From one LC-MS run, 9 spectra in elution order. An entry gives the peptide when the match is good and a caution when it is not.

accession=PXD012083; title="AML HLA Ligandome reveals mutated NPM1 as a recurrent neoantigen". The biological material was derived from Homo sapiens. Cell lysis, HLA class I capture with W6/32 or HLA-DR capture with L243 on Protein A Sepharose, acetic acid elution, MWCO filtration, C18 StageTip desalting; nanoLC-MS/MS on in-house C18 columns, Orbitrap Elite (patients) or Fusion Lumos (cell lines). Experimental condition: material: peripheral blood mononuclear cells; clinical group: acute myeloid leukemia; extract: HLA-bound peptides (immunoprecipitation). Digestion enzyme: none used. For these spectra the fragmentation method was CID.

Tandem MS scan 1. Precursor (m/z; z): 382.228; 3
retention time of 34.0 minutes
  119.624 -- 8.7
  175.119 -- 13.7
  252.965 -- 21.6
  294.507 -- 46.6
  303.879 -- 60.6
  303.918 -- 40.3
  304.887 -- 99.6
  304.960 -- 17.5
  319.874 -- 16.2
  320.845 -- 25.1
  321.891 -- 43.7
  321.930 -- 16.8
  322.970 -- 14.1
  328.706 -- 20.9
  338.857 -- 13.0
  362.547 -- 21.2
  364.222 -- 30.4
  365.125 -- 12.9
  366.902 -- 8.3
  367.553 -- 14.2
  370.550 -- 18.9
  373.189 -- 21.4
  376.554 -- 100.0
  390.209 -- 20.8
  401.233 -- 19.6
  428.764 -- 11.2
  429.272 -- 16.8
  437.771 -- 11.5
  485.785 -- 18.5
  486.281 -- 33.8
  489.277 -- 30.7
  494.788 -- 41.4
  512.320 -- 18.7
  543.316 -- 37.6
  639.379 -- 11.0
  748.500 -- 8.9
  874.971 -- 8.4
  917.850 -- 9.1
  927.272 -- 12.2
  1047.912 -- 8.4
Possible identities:
#1 RMIVRVTNR [99%]
Annotation: y1 175.119, y3 390.209, y4 489.277, y7^2 429.272, y8^2 494.788, b3 401.233, b5^2 328.706, b7^2 428.764, b8^2 485.785, y3-NH3 373.189, y8-NH3^2 486.281, b5-NH3 639.379, p-NH3^3 376.554

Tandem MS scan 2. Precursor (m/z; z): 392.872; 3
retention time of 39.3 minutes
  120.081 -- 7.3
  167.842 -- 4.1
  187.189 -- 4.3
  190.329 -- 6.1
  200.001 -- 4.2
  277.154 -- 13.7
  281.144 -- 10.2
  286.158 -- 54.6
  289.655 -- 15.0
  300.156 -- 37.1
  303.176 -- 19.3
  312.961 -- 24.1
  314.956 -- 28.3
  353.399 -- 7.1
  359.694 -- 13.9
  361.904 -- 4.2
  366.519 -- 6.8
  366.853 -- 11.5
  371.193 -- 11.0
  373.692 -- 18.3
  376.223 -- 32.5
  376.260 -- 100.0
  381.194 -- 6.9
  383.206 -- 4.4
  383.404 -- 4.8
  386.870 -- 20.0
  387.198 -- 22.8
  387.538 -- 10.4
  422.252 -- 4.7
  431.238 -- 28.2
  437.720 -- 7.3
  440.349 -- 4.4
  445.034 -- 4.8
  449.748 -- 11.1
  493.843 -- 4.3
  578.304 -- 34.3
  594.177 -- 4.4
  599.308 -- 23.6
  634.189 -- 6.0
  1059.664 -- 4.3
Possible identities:
#1 GTRFHFQQR [90%]
Annotation: y2 303.176, y3 431.238, y4 578.304, y4^2 289.655, b5 599.308, b5^2 300.156, b6^2 373.692, b7^2 437.720, y4-NH3^2 281.144, p-H2O^3 386.870, p-NH3^3 387.198, immonium F 120.081

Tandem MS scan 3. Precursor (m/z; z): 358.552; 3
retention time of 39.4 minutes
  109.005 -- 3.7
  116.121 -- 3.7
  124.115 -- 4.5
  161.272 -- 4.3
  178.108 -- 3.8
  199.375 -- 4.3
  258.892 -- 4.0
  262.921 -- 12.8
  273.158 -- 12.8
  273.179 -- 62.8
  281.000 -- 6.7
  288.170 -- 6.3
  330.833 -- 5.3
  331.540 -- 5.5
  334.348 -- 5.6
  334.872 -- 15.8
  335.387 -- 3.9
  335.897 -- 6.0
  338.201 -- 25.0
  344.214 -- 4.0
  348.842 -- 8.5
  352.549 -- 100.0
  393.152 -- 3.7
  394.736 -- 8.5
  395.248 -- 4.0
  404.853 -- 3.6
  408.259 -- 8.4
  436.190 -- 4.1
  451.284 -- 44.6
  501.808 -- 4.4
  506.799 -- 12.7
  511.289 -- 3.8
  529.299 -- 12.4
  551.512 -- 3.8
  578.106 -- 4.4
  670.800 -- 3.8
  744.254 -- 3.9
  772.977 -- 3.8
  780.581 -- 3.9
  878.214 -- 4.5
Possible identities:
#1 ATLKDITRR [90%]
Annotation: y4^2 273.179, y6^2 394.736, y7^2 451.284, y8^2 501.808, y8^3 334.872, b5 529.299, b5-H2O 511.289, p-H2O^3 352.549

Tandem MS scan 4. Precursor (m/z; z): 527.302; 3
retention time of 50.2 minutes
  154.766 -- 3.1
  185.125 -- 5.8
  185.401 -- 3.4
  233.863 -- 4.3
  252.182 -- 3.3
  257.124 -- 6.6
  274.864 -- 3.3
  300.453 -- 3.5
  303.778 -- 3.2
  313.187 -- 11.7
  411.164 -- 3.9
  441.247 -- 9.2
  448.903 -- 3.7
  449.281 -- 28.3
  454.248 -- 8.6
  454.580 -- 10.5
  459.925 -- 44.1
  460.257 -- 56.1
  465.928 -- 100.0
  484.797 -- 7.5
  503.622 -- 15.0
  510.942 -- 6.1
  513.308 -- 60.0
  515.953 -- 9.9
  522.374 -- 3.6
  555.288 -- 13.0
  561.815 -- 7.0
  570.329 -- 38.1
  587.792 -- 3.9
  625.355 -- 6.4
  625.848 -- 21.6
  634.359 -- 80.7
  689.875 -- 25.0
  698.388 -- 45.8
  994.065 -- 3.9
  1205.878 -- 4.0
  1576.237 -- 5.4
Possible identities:
#1 ALQQNGAPGIAKVKAN [90%]
Annotation: y9^2 449.281, y10^2 484.797, y11^2 513.308, y12^2 570.329, y13^2 634.359, y14^2 698.388, y14^3 465.928, y15^3 503.622, b3 313.187, b4 441.247, b5 555.288, y12-NH3^2 561.815, y13-NH3^2 625.848, y14-NH3^2 689.875, int. QQ 257.124

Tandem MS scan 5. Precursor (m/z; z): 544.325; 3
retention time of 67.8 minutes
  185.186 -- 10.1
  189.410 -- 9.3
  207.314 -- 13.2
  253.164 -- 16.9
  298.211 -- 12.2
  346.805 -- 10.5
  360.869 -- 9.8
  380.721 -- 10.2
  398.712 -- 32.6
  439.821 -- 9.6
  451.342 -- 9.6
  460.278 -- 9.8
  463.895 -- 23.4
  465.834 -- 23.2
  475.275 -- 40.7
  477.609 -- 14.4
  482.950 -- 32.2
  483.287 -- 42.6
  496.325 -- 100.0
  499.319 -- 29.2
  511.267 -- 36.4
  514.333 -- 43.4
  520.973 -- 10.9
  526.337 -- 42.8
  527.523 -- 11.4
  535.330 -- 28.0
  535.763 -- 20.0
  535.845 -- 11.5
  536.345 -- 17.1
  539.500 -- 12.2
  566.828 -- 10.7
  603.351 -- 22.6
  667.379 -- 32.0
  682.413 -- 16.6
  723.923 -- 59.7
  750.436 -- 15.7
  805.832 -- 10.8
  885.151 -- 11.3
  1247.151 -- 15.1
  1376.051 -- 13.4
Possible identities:
#1 ALLQKQPPQQPAAKI [90%]
Annotation: y5 499.319, y9^2 475.275, y11^2 603.351, y12^2 667.379, y13^2 723.923, y13^3 482.950, b3 298.211, b6 682.413, b10^2 566.828, b14^2 750.436, y13^3 13C 483.287

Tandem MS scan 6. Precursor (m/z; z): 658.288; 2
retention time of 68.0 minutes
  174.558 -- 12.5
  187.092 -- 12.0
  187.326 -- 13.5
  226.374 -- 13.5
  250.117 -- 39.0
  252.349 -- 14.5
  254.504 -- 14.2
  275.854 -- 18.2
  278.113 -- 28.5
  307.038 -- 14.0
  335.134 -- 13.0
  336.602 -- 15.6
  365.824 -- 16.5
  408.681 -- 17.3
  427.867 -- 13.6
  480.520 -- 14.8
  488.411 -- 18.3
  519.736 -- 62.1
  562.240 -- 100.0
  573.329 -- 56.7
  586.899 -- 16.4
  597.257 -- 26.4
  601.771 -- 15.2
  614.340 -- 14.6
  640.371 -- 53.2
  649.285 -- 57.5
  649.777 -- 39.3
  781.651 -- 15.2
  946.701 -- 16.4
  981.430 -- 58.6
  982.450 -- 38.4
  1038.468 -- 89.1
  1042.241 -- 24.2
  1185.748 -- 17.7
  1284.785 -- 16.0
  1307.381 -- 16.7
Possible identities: unknown

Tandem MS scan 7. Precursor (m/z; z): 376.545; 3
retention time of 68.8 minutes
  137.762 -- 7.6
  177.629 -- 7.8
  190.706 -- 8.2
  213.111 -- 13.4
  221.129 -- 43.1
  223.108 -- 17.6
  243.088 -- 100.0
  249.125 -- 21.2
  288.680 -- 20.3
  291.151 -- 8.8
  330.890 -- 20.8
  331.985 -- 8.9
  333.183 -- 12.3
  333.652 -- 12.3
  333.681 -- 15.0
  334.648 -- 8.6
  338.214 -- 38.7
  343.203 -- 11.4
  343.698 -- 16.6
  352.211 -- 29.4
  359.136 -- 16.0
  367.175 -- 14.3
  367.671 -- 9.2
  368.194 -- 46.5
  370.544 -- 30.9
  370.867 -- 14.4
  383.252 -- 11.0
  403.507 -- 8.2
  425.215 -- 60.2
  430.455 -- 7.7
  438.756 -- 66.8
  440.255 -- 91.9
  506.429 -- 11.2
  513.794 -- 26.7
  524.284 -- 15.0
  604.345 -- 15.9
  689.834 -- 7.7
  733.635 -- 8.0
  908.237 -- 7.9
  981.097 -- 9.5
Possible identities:
#1 TFNKLVSYR [95%]
Annotation: y3 425.215, y3^2 213.111, y4 524.284, y7^2 440.255, y8^2 513.794, b2 249.125, b5 604.345, b6^2 352.211, b6-H2O^2 343.203, b6-NH3^2 343.698, a2 221.129, p-H2O^3 370.544, p-NH3^3 370.867

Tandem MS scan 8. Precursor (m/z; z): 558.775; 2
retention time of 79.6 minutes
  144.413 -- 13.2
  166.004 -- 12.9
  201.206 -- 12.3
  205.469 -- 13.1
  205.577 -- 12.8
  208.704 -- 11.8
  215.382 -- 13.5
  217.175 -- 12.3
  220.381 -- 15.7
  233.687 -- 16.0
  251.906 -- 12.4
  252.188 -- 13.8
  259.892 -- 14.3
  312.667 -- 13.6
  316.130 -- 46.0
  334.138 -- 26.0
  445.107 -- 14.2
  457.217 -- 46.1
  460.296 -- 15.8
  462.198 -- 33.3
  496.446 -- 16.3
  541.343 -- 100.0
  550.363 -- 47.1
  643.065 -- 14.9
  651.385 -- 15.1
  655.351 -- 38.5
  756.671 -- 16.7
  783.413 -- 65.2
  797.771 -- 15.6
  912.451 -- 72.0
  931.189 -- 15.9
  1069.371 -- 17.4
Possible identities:
#1 RGQDVVQEW [98%]
Annotation: y2 334.138, y3 462.198, b4 457.217, b6 655.351, b7 783.413, b8 912.451, y2-H2O 316.130

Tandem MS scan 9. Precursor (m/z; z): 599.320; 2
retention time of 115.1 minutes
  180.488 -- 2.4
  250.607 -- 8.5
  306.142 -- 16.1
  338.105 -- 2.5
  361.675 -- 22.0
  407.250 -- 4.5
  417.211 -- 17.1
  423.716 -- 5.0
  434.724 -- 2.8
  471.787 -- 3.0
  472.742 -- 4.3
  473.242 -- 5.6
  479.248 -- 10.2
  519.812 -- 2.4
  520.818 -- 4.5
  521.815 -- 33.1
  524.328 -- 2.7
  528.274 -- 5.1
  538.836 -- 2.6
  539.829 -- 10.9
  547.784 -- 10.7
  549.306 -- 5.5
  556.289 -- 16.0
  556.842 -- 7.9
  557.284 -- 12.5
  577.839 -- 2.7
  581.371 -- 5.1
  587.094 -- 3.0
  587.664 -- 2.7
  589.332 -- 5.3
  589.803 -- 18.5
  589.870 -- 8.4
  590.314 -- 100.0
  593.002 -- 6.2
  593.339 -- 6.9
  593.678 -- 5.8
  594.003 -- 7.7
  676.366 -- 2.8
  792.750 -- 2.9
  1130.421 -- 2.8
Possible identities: not identified